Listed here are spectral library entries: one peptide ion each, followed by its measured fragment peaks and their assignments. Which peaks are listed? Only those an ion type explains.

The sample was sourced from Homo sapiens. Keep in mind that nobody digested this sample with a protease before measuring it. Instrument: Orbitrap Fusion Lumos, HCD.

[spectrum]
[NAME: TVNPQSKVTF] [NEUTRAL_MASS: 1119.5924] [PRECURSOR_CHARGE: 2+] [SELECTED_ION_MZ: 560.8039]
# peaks
120.081 / 12% F immonium
166.086 / 22% y1
173.129 / 100% a2
183.113 / 2% b2-H2O
184.108 / 2% int(NP-CO)
201.123 / 49% b2
212.103 / 2% int(NP)
214.119 / 4% int(VN)
216.134 / 3% int(SK)
226.119 / 9% int(PQ)
249.124 / 3% y2-H2O
267.134 / 22% y2
313.150 / 3% int(PQS)
315.166 / 18% b3
315.203 / 2% int(SKV)
340.161 / 5% int(NPQ)
378.206 / 3% b7^2
394.719 / 3% y7-H2O^2
403.724 / 35% y7^2
416.250 / 2% int(SKVT)
427.194 / 3% int(NPQS)
441.246 / 15% int(PQSK)
443.262 / 2% int(QSKV)
451.740 / 4% y8-H2O^2
452.235 / 6% y8-NH3^2
460.746 / 12% y8^2
494.298 / 5% y4
540.314 / 21% int(PQSKV)
581.329 / 19% y5
627.311 / 2% b6
641.363 / 14% int(PQSKVT)
691.378 / 2% y6-H2O
692.363 / 4% y6-NH3
709.389 / 8% y6
737.393 / 4% b7-H2O
738.381 / 4% b7-NH3
755.404 / 15% b7
788.430 / 5% y7-H2O
806.441 / 69% y7
836.465 / 3% b8-H2O
854.472 / 13% b8
902.473 / 4% y8-H2O
903.462 / 4% y8-NH3
920.484 / 35% y8
937.508 / 2% b9-H2O
955.522 / 6% b9
Probability: 99%

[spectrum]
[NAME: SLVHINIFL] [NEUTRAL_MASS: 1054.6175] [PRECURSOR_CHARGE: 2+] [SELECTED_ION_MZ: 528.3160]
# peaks
110.071 / 13% H immonium
120.081 / 100% F immonium
132.102 / 31% y1
173.128 / 14% a2
201.123 / 7% b2
228.135 / 4% int(IN)
279.170 / 24% y2
332.691 / 5% b6^2
389.233 / 4% b7^2
437.252 / 15% b4
478.277 / 4% int(HINI)
522.339 / 4% a5
550.334 / 20% b5
664.378 / 66% b6
749.467 / 14% a7
759.451 / 8% b7-H2O
760.436 / 5% b7-NH3
777.462 / 84% b7
924.531 / 15% b8
Probability: 99%

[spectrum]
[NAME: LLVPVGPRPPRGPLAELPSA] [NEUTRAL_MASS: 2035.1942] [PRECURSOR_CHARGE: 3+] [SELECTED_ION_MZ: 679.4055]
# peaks
157.097 / 2% int(VG)
177.087 / 2% y2
185.092 / 5% int(PS)
199.180 / 19% a2
227.175 / 32% b2
256.129 / 2% y3-H2O
274.139 / 20% y3
326.244 / 3% b3
729.415 / 1% y14^2
757.924 / 3% y15^2
807.456 / 3% y16^2
825.496 / 29% b16^2
846.982 / 4% y17-H2O^2
847.480 / 6% y17-NH3^2
855.986 / 100% y17^2
882.037 / 24% b17^2
882.539 / 31% b17^2+i
897.013 / 2% y18-NH3^2
905.520 / 24% y18^2
962.061 / 4% y19^2
974.079 / 1% b19^2
974.583 / 2% b19^2+i
1204.665 / 1% y12
Probability: 99%

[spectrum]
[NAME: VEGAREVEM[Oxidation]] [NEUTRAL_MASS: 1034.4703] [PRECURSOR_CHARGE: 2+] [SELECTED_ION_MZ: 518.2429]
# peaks
129.066 / 1% int(GA)
166.053 / 28% y1
201.123 / 48% a2
229.118 / 27% b2
277.085 / 15% y2-H2O
286.140 / 3% b3
295.096 / 5% y2
414.211 / 3% int(EGAR)
486.242 / 5% parent-CH4SO^2
509.240 / 1% parent-H2O^2
513.279 / 3% b5
614.327 / 4% a6
615.309 / 2% y5-CH4SO
624.310 / 5% b6-H2O
642.318 / 15% b6
679.311 / 4% y5
713.395 / 10% a7
741.391 / 17% b7
743.368 / 34% y7-CH4SO
750.344 / 4% y6
789.356 / 11% y7-H2O
807.366 / 100% y7
842.438 / 5% a8
870.432 / 30% b8
872.409 / 13% y8-CH4SO
918.397 / 9% y8-H2O
936.409 / 38% y8
Probability: 99%

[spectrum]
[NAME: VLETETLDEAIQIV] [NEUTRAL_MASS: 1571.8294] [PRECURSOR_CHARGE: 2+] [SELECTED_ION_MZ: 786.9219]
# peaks
118.086 / 18% y1
185.165 / 51% a2
197.129 / 7% int(TL-H2O)
201.124 / 7% int(LD-CO)
213.160 / 46% b2
214.155 / 23% int(IQ-CO)
215.139 / 8% int(TL)
229.118 / 7% int(LD)
231.098 / 11% int(ET)
231.170 / 68% y2
242.150 / 49% int(IQ)
243.133 / 10% int(LE)
245.077 / 15% int(DE)
313.188 / 9% int(AIQ)
316.114 / 17% int(DEA)
341.219 / 36% y3-H2O
342.203 / 25% b3
359.228 / 21% y3
429.198 / 22% int(LDEA)
443.249 / 8% b4
459.208 / 10% int(ETLD)
554.283 / 10% b5-H2O
572.293 / 20% b5
655.330 / 20% b6-H2O
673.340 / 26% b6
768.412 / 18% b7-H2O
883.439 / 11% b8-H2O
901.453 / 42% b8
1012.482 / 19% b9-H2O
1030.495 / 54% b9
1083.519 / 59% b10-H2O
1101.531 / 100% b10
1214.626 / 19% b11
Probability: 99%